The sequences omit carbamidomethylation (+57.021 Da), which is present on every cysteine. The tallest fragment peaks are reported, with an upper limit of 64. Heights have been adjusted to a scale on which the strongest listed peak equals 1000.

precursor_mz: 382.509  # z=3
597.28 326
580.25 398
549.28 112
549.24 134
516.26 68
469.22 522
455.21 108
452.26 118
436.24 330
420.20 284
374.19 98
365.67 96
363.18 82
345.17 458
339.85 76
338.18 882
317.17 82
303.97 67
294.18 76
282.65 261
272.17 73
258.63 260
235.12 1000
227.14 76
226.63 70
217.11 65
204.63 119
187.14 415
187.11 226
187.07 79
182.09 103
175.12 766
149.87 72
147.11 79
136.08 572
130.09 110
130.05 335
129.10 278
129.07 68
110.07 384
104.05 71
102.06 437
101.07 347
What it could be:
- HPQGEQMYR	secure, 99%
Formula: C48H72N16O15S | Intensity explained: 65% | From protein: Plectin (Plec, Q9QXS1) | Protein positions: 612-620
Peak assignments: 101.07: immonium Q | 102.06: immonium E | 104.05: immonium M | 110.07: immonium H | 136.08: immonium Y | 175.12: y1 | 182.09: b3++ | 187.07: GE internal | 217.11: b2-H2O | 235.12: b2 | 338.18: y2 | 345.17: b3-H2O | 363.18: b3 | 420.20: b4 | 469.22: y3 | 549.24: b5 | 580.25: y4-NH3 | 597.28: y4

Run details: Species sampled: Mus musculus. Sample conditions: strain: mHippoE-2; material: hippocampal cell line lysate; extract: RNA pulldown, streptavidin-agarose, biotin elution. Protein digestion was performed with trypsin. What were the spectra measured on? Q Exactive HF.